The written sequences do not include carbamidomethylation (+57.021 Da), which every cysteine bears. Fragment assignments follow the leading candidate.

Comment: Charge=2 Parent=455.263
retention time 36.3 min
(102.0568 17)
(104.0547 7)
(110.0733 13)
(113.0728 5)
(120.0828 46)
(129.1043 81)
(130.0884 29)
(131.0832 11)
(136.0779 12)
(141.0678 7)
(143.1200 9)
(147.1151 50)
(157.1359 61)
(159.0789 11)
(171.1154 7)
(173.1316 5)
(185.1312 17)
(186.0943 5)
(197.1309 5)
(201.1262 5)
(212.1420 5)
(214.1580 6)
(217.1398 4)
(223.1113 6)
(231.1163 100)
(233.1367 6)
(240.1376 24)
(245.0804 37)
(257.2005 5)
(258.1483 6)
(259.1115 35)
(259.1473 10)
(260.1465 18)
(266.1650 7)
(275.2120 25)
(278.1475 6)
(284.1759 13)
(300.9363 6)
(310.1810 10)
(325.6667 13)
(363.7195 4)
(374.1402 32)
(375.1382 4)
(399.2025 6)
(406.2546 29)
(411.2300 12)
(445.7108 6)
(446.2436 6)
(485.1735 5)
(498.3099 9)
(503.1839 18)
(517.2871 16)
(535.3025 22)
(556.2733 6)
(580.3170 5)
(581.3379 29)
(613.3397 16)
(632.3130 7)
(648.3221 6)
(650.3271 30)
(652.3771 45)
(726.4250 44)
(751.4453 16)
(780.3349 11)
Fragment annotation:
  129.1043 y1-H2O
  130.0884 y1-NH3
  131.0832 a2
  136.0779 imm(Y)
  141.0678 b2-H2O
  147.1151 y1
  159.0789 b2
  240.1376 b3-H2O
  258.1483 b3
  310.1810 y2
  411.2300 y3
  581.3379 y5
  652.3771 y6
  751.4453 y7
Candidate: GTVAGITYK
Chance of being right: 0.99
Other possibilities: none
Molecular formula: C41H68N10O13
Calculated monoisotopic mass: 908.4967 Da
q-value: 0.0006
Observed mass: 908.511 Da
Stretches of unproven order: G1-T2, G5-I6

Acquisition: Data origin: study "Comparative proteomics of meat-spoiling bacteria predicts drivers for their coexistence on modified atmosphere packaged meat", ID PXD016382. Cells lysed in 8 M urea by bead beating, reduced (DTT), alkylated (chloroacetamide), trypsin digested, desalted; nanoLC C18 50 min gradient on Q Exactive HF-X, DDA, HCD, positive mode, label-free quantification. Sample details: material: bacterial cells; medium: meat simulation medium; time: exponential growth phase. Protein digestion was performed with trypsin. Which instrument and fragmentation? Q Exactive HF-X and HCD.